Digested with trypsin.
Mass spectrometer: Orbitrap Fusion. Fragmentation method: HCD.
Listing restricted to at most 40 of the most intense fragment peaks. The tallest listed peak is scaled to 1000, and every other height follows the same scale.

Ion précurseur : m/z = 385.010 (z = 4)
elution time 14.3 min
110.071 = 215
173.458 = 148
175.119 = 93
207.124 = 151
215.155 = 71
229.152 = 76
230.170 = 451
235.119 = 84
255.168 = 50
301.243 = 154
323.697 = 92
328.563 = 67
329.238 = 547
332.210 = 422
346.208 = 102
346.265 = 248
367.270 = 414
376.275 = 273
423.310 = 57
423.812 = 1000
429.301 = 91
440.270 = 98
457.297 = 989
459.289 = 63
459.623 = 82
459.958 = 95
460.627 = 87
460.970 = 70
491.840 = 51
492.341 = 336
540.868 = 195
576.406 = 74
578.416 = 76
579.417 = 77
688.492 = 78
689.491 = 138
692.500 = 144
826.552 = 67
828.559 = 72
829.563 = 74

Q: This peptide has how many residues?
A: A total of 7 residues.

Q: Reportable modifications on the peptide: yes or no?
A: Yes. What should be reported: a TMT 6/10/11-plex tag on the N-terminus, a TMT 6/10/11-plex tag on K6 and a TMT 6/10/11-plex tag on K7.

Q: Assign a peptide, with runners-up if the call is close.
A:
1. [TMT6plex]-VQPHLK[TMT6plex]K[TMT6plex] [almost certain, 99%]

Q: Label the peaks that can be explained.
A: {"110.071": "imm(H)", "207.124": "PH-28 internal", "230.170": "whole tag", "235.119": "PH internal", "301.243": "a1", "328.563": "y4^3", "329.238": "b1", "346.208": "b4^2", "367.270": "y2^2", "376.275": "y1", "423.812": "y3^2", "429.301": "a2", "440.270": "b2-17", "457.297": "b2", "492.341": "y4^2", "540.868": "y5^2"}

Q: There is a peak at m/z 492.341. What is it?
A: It is y4^2 at m/z 492.341: the last 4 residues (HLKK), charge 2+.

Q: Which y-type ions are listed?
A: y1, y2, y3, y4 and y5.

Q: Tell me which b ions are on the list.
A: b1, b2 and b4.